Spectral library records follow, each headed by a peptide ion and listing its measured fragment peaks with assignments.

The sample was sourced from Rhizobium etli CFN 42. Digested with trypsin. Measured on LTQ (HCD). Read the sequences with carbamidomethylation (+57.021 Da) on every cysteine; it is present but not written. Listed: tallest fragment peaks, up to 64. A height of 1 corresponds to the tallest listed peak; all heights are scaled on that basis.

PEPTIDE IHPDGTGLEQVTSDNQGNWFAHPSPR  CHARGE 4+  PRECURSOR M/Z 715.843
1446.696 0.16 / 1345.661 0.09 / 1258.525 0.12 /
1214.613 0.29 / 1168.569 0.16 = y10 / 1147.584 0.11 = b11 /
1077.553 0.46 / 1048.510 0.53 = b10 / 997.502 0.09 = y8 /
990.521 0.24 / 980.494 0.81 / 971.482 0.15 /
922.981 0.40 / 920.451 0.40 = b9 / 906.929 0.24 = y16++ /
898.421 0.09 = y16-NH3++ / 879.467 0.24 / 857.393 0.92 = y15++ /
848.883 0.18 = y15-NH3++ / 848.389 0.09 = y15-H2O++ / 843.451 0.22 /
829.930 1.00 / 821.426 0.11 / 811.423 0.20 = y7 /
806.869 0.46 = y14++ / 798.359 0.19 = y14-NH3++ / 791.408 0.45 = b8 /
773.388 0.52 / 763.349 0.18 = y13++ / 742.402 0.63 /
723.853 0.29 / 706.341 0.17 = y12++ isotope / 705.838 0.17 = y12++ /
678.322 0.33 = b7 / 664.357 0.18 = y6 / 640.302 0.10 = y11-NH3++ /
607.810 0.20 / 593.317 0.31 = y5 / 584.788 0.20 = y10++ /
532.265 0.18 / 524.758 0.18 = b10++ / 487.217 0.10 /
460.729 0.18 = b9++ / 456.258 0.81 = y4 / 452.179 0.15 /
415.221 0.10 / 388.148 0.10 / 371.705 0.15 /
369.201 0.12 / 301.115 0.18 / 284.125 0.14 /
284.089 0.18 / 272.173 0.13 = y2 / 258.110 0.10 = internal EQ /
251.151 0.33 = b2 / 240.099 0.14 = internal EQ-H2O / 234.124 0.11 /
186.088 0.52 / 178.270 0.23 / 178.259 0.40 /
169.062 0.39 / 166.062 0.13 / 129.066 0.16 /
110.072 0.12 = imm H
Probability correct: 99%

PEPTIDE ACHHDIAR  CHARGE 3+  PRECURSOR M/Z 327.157
611.328 0.43 = y5 / 594.301 0.03 = y5-NH3 / 587.328 0.03 /
570.302 0.07 / 550.185 0.04 = internal CHHD / 515.296 0.26 /
498.262 0.04 / 474.269 0.32 = y4 / 459.270 0.11 /
457.243 0.03 = y4-NH3 / 437.220 0.03 / 435.157 0.03 = internal CHH /
416.227 0.44 / 402.246 0.03 / 399.201 0.06 /
393.237 0.03 / 374.698 0.12 = y6++ / 366.177 0.03 = internal HDI /
365.242 0.05 / 359.242 0.34 = y3 / 359.205 0.03 /
348.168 0.03 / 342.180 0.04 / 319.171 0.03 /
306.168 0.19 = y5++ / 298.098 0.22 = internal CH / 294.169 0.15 /
281.072 0.13 / 275.126 0.07 = internal HH / 274.188 0.03 /
274.160 0.06 / 270.103 0.06 = internal CH-CO / 260.116 0.03 /
258.100 0.05 / 257.162 0.03 / 253.094 0.11 = internal HD /
253.077 0.10 / 247.131 0.03 = internal HH-CO / 246.157 0.17 = y2 /
239.604 0.03 / 237.136 0.11 / 229.131 0.09 = y2-NH3 /
225.082 0.03 / 215.049 0.03 / 209.141 0.29 /
207.089 0.03 / 202.110 0.02 / 201.124 0.06 /
178.260 0.08 / 175.120 0.44 = y1 / 174.993 0.05 /
166.062 0.03 / 164.119 0.06 / 158.093 0.10 = y1-NH3 /
157.109 0.03 = y1-H2O / 147.588 0.03 / 139.099 0.05 /
138.067 0.03 / 133.044 0.04 = imm C(cam) / 129.111 0.03 /
116.071 0.04 / 115.087 0.09 / 112.088 0.05 = imm R-NH3 /
110.072 1.00 = imm H
Probability correct: 99%